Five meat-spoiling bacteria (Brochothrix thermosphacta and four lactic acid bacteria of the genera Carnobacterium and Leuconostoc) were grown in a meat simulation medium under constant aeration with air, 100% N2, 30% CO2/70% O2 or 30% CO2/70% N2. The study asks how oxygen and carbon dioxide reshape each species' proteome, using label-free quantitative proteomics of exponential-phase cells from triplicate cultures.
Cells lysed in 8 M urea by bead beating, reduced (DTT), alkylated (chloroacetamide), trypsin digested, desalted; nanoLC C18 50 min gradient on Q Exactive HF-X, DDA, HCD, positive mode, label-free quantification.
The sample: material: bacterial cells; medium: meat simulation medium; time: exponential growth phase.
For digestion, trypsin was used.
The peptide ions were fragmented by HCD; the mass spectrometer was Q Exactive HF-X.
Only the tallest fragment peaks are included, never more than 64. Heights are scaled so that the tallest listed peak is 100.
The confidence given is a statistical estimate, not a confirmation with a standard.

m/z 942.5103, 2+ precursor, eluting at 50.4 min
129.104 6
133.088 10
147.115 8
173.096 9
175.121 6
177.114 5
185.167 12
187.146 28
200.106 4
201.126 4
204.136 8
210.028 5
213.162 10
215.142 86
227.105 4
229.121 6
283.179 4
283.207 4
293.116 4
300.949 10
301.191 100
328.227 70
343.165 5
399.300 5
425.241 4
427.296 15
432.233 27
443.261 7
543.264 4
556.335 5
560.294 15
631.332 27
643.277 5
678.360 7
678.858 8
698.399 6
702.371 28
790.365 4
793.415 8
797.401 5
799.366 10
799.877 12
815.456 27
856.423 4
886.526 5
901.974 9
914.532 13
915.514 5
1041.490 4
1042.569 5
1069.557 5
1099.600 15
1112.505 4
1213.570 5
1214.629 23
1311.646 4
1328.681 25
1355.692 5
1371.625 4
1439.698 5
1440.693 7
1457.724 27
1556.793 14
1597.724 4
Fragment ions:
ion	m/z
y1	147.115
y2	204.136
y3	301.191
y4	432.233
y5	560.294
y6	631.332
y7	702.371
y8	815.456
y9	914.532
y11	1099.600
y12	1214.629
y13	1328.681
y14	1457.724
y15	1556.793
b2	215.142
b3	328.227
b4	427.296
b5	556.335
b10	1069.557
y1-H2O	129.104
y3-H2O	283.179
y5-NH3	543.264
y13-NH3	1311.646
y14-NH3	1440.693
a2	187.146
a4	399.300
IV-CO internal	185.167
AQ internal	200.106
VE-CO internal	201.126
IV internal	213.162
VE internal	229.121
VEN internal	343.165
Peptide candidates:
* TLIVENN[Deamidated]GQVLAAQMPGK (0.99)
Modifications: deamidation on N7
Matched intensity: 77%
Cleavages seen: 15 of 17
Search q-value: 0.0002
Observed mass: 1883.006 Da